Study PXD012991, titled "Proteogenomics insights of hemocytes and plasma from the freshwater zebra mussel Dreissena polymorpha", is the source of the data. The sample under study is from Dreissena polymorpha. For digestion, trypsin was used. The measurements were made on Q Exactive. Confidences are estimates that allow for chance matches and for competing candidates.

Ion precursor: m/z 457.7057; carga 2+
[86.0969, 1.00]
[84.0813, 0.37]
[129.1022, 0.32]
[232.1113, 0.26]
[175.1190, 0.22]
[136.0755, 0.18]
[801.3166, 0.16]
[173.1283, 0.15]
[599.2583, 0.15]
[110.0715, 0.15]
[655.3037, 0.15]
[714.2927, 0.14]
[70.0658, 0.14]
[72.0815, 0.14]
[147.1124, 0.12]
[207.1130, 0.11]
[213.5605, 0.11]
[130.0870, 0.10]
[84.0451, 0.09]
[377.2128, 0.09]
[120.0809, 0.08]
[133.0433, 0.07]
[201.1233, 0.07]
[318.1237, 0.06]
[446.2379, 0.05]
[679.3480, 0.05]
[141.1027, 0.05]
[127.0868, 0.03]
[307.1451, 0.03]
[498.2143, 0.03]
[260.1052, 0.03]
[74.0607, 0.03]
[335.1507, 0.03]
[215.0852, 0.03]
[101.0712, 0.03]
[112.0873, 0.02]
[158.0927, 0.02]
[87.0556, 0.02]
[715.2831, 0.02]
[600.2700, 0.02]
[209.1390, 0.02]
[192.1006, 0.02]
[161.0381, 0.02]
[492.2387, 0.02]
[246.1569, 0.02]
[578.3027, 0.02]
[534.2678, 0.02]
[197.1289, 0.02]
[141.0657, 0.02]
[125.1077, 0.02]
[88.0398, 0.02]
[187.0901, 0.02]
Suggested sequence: LSDTYC[Carbamidomethyl]R
Confidence: firm, 99%
Modified residues: carbamidomethylation on C6 | Formula: C37H59N11O14S | Intensity explained: 46% | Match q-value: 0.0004 | From protein: Reelin (DPMN_004902, A0A9D4RW06) | Taxon: Dreissena polymorpha | Residues whose order the peaks leave open: none
Ion assignments:
[86.0969, 1.00] (imm. L/I)
[84.0813, 0.37] (?)
[129.1022, 0.32] (?)
[232.1113, 0.26] (?)
[175.1190, 0.22] (y1)
[136.0755, 0.18] (imm. Y)
[801.3166, 0.16] (y6)
[173.1283, 0.15] (a2)
[599.2583, 0.15] (y4)
[110.0715, 0.15] (?)
[655.3037, 0.15] (?)
[714.2927, 0.14] (y5)
[70.0658, 0.14] (?)
[72.0815, 0.14] (?)
[147.1124, 0.12] (?)
[207.1130, 0.11] (?)
[213.5605, 0.11] (?)
[130.0870, 0.10] (?)
[84.0451, 0.09] (?)
[377.2128, 0.09] (?)
[120.0809, 0.08] (?)
[133.0433, 0.07] (imm. C(cam))
[201.1233, 0.07] (b2)
[318.1237, 0.06] (y2-NH3)
[446.2379, 0.05] (?)
[679.3480, 0.05] (?)
[141.1027, 0.05] (?)
[127.0868, 0.03] (?)
[307.1451, 0.03] (?)
[498.2143, 0.03] (y3)
[260.1052, 0.03] (?)
[74.0607, 0.03] (imm. T)
[335.1507, 0.03] (y2)
[215.0852, 0.03] (?)
[101.0712, 0.03] (?)
[112.0873, 0.02] (imm. R-NH3)
[158.0927, 0.02] (y1-NH3)
[87.0556, 0.02] (?)
[715.2831, 0.02] (?)
[600.2700, 0.02] (?)
[209.1390, 0.02] (?)
[192.1006, 0.02] (?)
[161.0381, 0.02] (?)
[492.2387, 0.02] (?)
[246.1569, 0.02] (?)
[578.3027, 0.02] (?)
[534.2678, 0.02] (?)
[197.1289, 0.02] (?)
[141.0657, 0.02] (?)
[125.1077, 0.02] (?)
[88.0398, 0.02] (imm. D)
[187.0901, 0.02] (?)